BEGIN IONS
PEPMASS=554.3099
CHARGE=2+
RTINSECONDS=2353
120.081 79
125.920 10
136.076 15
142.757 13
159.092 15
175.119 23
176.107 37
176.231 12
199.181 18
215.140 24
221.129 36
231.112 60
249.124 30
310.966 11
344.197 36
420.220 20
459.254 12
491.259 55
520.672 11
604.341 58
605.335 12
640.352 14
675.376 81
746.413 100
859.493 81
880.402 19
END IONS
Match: FTLAALASTGR (99%)
Precursor error: -2.9 ppm | Cleavages seen: 7 of 10 | Species: Escherichia coli | Neutral mass: 1106.605 Da
Matched peaks:
120.081	immonium F
175.119	y1
215.140	int. TL
221.129	a2
231.112	b2-18
249.124	b2
344.197	b3-18
420.220	y4
491.259	y5
604.341	y6
675.376	y7
746.413	y8
859.493	y9

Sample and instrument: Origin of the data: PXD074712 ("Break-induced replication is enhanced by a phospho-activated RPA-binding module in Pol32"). Species in the dataset: Escherichia coli and Saccharomyces cerevisiae. Conditions of this sample: material: recombinant Trx-Pol32 RBM (aa 248-264) fusion protein expressed in E. coli; treatment: in vitro kinase reaction with TAP-tagged Rim11. Digestion of the proteins employed trypsin. Instrument: Orbitrap Exploris 480; fragmentation: HCD.